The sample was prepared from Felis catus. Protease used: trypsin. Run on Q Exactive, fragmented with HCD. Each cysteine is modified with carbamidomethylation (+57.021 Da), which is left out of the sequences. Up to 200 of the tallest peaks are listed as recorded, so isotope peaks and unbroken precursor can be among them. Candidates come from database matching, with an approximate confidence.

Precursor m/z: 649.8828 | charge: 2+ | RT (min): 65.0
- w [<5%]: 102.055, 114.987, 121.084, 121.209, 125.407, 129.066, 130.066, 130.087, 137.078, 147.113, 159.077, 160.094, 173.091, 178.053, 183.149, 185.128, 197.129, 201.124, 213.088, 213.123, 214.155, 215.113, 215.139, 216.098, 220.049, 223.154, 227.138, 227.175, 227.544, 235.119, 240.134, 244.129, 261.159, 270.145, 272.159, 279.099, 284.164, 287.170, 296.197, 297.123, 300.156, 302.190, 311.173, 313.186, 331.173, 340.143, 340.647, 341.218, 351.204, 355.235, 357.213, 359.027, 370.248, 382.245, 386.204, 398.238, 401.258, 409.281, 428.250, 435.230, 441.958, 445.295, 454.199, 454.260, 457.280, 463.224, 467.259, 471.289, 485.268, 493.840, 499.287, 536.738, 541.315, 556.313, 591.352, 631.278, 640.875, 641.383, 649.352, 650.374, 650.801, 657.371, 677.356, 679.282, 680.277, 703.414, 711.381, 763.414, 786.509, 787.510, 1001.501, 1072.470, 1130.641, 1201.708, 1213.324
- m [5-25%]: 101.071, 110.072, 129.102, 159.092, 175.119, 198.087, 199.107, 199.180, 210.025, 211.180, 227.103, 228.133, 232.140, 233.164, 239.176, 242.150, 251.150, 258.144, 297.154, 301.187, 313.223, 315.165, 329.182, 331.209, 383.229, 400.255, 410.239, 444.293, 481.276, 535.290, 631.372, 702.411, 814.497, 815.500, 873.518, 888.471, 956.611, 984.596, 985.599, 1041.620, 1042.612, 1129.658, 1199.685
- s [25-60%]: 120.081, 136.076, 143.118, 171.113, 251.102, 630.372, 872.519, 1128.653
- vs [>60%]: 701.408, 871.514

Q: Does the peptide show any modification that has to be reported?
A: No, none.

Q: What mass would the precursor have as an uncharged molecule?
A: 1297.751 Da [(m/z − 1.00728) × 2].

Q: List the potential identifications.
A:
#1 VASGLGLAWIVGR: 99%

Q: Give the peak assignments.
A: y1 (175.119), y2 (232.140), y3 (331.209), y4 (444.293), y5 (630.372), y6 (701.408), y7 (814.497), y8 (871.514), y9 (984.596), y10 (1041.620), y11 (1128.653), y12 (1199.685), b2 (171.113), b3 (258.144), b4 (315.165), b5 (428.250), b6 (485.268), y2-NH3 (215.113), y11-NH3^2 (556.313), b3-H2O (240.134), b4-H2O (297.154), b5-H2O (410.239), b6-H2O (467.259), a2 (143.118), a4 (287.170), a5 (400.255), a6 (457.280), precursor-H2O^2 (640.875), AS internal (159.077), LA internal (185.128), ASG-H2O internal (198.087), ASG internal (216.098), GLG internal (228.133), GLA internal (242.150), ASGL internal (329.182), GLGL internal (341.218), LGLA internal (355.235), W immonium (159.092), W immonium+i (160.094), a5+i (401.258), y4+i (445.295), y5+i (631.372), precursor-H2O^2+i (641.383), y6+i (702.411), y6+2i (703.414), y7+i (815.500), y8+i (872.519), y8+2i (873.518), y9+i (985.599), y11+i (1129.658)

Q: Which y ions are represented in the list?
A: y1, y2, y3, y4, y5, y6, y7, y8, y9, y10, y11 and y12.